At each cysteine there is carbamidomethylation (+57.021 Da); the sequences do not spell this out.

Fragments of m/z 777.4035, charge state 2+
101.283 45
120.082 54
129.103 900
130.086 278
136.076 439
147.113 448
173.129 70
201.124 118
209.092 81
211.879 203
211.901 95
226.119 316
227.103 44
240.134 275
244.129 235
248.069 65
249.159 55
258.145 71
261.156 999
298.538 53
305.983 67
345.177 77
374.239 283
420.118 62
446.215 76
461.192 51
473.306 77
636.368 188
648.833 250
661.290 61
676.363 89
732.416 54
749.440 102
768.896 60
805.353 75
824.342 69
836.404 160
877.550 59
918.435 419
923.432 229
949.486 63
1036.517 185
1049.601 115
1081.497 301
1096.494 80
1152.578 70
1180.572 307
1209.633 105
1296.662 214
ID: GSISCGDKIYVINK, probability 0.99
Elemental formula: C67H112N18O22S | Theoretical neutral mass: 1552.7919 Da | Error: +0.3 ppm | Intensity explained: 75% | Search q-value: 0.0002 | Neutral mass: 1552.792 Da
Matched peaks: 129.103: y1-H2O, 130.086: y1-NH3, 136.076: imm. Y, 147.113: y1, 173.129: internal-SI-CO, 201.124: internal-SI, 240.134: b3-H2O, 244.129: y2-NH3, 248.069: internal-SC, 258.145: b3, 261.156: y2, 345.177: b4, 374.239: y3, 420.118: internal-SCGD, 473.306: y4, 636.368: y5, 648.833: y11++, 768.896: p-NH3++, 805.353: b8, 877.550: y7, 918.435: b9, 1049.601: y9, 1081.497: b10, 1152.578: a11, 1180.572: b11, 1209.633: y10, 1296.662: y11

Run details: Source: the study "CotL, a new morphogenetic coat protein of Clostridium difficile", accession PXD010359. The sample was prepared from Clostridioides difficile 630. The study characterises CotL, a spore coat protein of Clostridioides difficile needed for assembly of the spore coat and exosporium. Shotgun proteomics of purified spores was used to identify spore proteins. Only one run, from strain 630 spores, is deposited here. Sample conditions: strain: 630; material: spores; extract: total spore proteins, urea 8 M. For digestion, trypsin was used. The peptide ions were fragmented by HCD; the mass spectrometer was Q Exactive HF.